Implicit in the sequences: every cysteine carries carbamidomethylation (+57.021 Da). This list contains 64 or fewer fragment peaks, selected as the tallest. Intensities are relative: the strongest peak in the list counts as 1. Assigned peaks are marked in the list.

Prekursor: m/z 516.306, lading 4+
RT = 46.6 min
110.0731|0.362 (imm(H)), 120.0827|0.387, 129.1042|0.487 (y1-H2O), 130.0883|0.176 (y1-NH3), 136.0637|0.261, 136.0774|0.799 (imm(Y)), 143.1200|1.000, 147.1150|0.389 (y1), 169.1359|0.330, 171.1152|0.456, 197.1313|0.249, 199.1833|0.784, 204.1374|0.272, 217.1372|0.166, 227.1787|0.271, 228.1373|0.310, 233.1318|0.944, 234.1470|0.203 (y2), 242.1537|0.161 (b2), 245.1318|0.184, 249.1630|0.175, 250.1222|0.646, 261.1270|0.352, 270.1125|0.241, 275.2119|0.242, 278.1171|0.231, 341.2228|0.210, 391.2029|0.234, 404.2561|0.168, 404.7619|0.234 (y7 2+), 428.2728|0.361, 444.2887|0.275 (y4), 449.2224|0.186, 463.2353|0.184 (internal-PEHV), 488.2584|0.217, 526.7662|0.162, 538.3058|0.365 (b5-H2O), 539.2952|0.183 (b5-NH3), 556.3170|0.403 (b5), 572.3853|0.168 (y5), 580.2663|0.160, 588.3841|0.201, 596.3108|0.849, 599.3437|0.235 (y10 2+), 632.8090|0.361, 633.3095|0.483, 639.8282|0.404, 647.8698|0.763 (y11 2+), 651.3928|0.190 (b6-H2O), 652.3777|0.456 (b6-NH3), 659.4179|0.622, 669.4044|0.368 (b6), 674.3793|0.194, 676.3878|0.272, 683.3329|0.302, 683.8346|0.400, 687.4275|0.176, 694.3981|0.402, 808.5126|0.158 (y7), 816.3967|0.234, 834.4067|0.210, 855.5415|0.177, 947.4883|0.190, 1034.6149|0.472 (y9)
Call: QILSNIVPYPEHVKPISK, 0.99
Modifications: none | Theoretical neutral mass: 2061.1623 Da | Share of listed intensity explained: 32% | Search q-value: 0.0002 | Protein: Phosphate-specific transport system accessory protein PhoU (phoU, A0A1D2LIX4) | Species: Brochothrix thermosphacta | Order taken from the database: Q1-I2, L3-N5, P10-E11, H12-V13, P15-I16
Further peaks fit a co-eluting peptide: IAAHTTVPVAALSLGK (3+), giving y2 204.14, y4 404.26, y6 588.38, y7 659.42, b7 694.40, y9 855.54

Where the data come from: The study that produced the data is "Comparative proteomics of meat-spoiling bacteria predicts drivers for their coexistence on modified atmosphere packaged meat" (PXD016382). Sample details: material: bacterial cells; medium: meat simulation medium; time: exponential growth phase. Proteolysis was carried out with trypsin. The spectra come from Q Exactive HF-X, and fragmentation was by HCD.